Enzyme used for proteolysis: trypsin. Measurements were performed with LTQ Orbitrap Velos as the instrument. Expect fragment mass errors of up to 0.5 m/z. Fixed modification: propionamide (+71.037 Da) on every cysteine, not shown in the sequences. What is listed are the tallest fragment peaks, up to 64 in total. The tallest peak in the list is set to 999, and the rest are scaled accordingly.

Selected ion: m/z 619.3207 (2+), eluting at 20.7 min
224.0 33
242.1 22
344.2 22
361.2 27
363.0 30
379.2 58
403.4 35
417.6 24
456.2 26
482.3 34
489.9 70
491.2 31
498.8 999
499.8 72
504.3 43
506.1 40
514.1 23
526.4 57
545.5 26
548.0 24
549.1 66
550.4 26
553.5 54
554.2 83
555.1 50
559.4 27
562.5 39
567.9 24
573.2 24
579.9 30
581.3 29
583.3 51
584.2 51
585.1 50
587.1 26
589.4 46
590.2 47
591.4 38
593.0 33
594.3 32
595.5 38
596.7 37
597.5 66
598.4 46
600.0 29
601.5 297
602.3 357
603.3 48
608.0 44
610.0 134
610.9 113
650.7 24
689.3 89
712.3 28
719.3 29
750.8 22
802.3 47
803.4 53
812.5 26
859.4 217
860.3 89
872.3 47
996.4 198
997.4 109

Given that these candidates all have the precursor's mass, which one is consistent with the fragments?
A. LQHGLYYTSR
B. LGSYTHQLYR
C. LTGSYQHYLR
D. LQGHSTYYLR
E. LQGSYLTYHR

Option A: LQHGLYYTSR. Per candidate, the matched b and y ions number 12 for A, 2 for B, 2 for C, 5 for D and 6 for E.

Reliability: 0.99
Fragment annotation:
mz,ion
363.0,y3
689.3,y5
802.3,y6
859.4,y7
996.4,y8
498.8,y8++
242.1,b2
379.2,b3
712.3,b6
224.0,b2-H2O
361.2,b3-H2O
554.2,y9-H2O++ or y9-NH3++
610.0,prec-H2O++
860.3,y7 iso1
997.4,y8 iso1